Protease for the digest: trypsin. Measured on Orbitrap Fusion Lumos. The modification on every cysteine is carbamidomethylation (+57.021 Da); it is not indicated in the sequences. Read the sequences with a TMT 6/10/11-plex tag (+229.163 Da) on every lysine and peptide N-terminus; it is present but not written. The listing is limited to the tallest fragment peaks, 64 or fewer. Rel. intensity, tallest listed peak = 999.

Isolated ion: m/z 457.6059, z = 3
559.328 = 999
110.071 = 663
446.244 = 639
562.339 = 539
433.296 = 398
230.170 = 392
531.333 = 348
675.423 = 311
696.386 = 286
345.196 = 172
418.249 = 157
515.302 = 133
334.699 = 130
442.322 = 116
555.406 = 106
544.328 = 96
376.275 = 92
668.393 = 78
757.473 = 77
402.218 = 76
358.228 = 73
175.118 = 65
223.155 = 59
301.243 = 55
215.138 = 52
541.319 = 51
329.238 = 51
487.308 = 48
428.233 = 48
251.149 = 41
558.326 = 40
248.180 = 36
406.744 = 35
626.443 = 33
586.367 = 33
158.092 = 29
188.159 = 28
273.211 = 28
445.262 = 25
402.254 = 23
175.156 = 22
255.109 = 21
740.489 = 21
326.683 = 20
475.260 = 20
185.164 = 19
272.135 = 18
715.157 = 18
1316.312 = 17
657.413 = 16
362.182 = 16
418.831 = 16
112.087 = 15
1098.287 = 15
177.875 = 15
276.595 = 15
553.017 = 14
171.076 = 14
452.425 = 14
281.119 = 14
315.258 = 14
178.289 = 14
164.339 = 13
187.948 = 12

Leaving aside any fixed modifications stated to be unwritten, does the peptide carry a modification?
No, none to report.

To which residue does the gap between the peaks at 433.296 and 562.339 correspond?
The gap equals 129.043 and corresponds to glutamate (E), which has a residue mass of 129.043.

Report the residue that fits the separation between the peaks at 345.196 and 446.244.
A difference of 101.048 is observed; it matches threonine (T), residue mass 101.048.

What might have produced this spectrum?
DTLHLEGK
Confidence in the match: almost certain, 99%

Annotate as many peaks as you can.
ion	m/z
Imm-H	110.071
TL internal	215.138
LH-CO internal	223.155
whole tag	230.170
LH internal	251.149
b1	345.196
y1	376.275
y5^2	406.744
a2	418.249
b2-H2O	428.233
y2	433.296
b2	446.244
a3	531.333
b3-H2O	541.319
y3-H2O	544.328
b3	559.328
y3	562.339
y4-H2O	657.413
a4	668.393
y4	675.423
b4	696.386

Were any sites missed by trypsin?
Missed sites: 0.